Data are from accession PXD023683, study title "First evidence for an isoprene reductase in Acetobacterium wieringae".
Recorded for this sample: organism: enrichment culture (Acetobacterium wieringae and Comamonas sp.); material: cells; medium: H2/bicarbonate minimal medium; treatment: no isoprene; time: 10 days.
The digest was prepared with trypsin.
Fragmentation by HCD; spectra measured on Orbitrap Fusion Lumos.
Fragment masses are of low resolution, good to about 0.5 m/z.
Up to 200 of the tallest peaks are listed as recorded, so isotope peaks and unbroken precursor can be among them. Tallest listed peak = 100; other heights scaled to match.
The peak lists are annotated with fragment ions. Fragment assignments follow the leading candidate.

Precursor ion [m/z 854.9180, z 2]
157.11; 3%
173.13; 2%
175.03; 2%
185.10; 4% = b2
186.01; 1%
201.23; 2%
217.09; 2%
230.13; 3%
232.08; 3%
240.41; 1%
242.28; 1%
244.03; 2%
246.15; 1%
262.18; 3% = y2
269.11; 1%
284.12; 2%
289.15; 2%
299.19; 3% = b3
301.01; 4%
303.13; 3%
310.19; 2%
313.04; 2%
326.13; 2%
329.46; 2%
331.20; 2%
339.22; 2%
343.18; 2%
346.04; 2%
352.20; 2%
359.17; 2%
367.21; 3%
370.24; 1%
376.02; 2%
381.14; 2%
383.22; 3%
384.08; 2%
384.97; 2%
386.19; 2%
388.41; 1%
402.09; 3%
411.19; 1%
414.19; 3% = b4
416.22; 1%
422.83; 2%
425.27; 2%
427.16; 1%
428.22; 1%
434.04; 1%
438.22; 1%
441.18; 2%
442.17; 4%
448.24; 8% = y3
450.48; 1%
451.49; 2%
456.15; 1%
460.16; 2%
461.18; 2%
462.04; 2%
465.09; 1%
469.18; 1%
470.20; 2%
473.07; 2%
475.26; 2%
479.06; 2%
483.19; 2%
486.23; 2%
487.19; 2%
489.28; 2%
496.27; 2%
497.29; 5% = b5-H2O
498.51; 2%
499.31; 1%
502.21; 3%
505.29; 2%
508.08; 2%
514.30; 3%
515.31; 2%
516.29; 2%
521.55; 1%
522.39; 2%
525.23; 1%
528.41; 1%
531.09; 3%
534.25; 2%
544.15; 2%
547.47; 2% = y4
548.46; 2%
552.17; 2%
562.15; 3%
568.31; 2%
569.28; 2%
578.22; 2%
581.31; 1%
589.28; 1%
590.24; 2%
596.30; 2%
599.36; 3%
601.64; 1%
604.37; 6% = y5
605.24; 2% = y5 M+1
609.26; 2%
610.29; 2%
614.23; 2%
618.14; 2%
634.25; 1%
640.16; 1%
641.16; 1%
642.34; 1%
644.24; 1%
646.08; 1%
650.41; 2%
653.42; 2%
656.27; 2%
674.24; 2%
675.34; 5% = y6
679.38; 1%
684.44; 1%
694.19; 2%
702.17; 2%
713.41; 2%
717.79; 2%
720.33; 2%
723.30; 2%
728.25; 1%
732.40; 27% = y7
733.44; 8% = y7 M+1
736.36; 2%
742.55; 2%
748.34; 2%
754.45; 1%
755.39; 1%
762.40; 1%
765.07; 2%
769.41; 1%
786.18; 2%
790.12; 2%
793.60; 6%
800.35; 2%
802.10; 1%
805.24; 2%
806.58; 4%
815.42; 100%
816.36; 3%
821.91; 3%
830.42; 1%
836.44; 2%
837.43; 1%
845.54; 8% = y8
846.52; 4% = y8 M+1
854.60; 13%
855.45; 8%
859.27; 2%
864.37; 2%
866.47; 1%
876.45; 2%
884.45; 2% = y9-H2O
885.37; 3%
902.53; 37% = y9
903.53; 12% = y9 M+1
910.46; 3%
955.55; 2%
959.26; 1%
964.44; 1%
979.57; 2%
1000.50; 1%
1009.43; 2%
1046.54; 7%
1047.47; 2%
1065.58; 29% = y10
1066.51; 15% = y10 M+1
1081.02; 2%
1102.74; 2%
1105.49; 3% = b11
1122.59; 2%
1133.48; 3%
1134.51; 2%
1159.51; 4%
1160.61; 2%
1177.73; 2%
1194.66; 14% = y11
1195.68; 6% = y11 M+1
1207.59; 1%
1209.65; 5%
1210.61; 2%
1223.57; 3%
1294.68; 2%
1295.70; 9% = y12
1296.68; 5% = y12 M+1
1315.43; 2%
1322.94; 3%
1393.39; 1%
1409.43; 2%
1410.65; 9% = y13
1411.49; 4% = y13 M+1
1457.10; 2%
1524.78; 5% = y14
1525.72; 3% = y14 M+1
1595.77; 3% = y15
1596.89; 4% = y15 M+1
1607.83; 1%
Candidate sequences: {"IANDTEYGLGAGVWSR": "99%"}
Monoisotopic mass: 1707.8216 Da
Intensity explained: 36%
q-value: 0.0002
Observed mass: 1707.821 Da